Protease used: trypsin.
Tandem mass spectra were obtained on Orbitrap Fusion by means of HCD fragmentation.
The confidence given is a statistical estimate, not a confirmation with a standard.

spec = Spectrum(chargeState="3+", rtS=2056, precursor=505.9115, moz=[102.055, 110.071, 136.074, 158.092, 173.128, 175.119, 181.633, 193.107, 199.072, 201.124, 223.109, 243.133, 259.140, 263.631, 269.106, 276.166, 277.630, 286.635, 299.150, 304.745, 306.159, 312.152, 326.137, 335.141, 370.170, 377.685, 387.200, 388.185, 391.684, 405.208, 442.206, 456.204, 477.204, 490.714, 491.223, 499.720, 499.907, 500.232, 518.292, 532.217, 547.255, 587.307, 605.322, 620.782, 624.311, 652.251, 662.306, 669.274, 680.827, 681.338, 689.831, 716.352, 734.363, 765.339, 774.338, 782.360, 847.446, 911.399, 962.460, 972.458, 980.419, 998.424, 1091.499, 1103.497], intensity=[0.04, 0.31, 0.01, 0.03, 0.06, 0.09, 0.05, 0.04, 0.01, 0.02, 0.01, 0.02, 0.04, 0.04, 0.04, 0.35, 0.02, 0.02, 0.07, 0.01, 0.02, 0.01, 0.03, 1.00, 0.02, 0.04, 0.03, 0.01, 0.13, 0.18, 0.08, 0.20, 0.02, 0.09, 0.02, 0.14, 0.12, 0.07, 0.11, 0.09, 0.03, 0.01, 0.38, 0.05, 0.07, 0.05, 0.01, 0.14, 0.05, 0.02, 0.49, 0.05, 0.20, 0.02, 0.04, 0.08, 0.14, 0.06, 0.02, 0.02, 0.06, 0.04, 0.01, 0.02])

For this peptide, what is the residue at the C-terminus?
Arginine [R].

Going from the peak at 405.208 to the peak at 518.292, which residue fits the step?
Gap of 113.084 observed, consistent with residue mass 113.084 for leucine or isoleucine (L/I).

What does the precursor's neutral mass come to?
1514.713 Da, the result of (m/z minus 1.00728) times 3.

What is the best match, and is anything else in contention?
{"HMREDIESIETR": 0.99}

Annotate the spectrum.
y1 at 175.119 | y2 at 276.166 | y3 at 405.208 | y4 at 518.292 | y5 at 605.322 | y6 at 734.363 | y7 at 847.446 | y10^2 at 624.311 | y11^2 at 689.831 | b2 at 269.106 | b4^2 at 277.630 | b5 at 669.274 | b5^2 at 335.141 | b6 at 782.360 | b6^2 at 391.684 | b7 at 911.399 | b7^2 at 456.204 | b8 at 998.424 | b8^2 at 499.720 | b10^2 at 620.782 | y1-17 at 158.092 | y2-17 at 259.140 | y3-18 at 387.200 | y3-17 at 388.185 | y5-18 at 587.307 | y6-18 at 716.352 | y11-18^2 at 680.827 | b5-17 at 652.251 | b5-18^2 at 326.137 | b6-17 at 765.339 | b8-18 at 980.419 | b8-18^2 at 490.714 | b9-18^2 at 547.255 | b11-18^2 at 662.306 | precursor-18^3 at 499.907 | precursor-17^3 at 500.232 | internal SI-28 at 173.128 | internal SI at 201.124 | internal IE at 243.133 | internal MRED at 532.217 | Imm-E at 102.055 | Imm-H at 110.071

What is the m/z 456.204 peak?
The peak at m/z 456.204 is assigned to b7^2, which represents the first 7 residues (HMREDIE), charge 2+.

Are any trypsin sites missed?
1, located after R3.

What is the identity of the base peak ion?
The identity of the m/z 335.141 peak is b5^2: the first 5 residues (HMRED), charge 2+.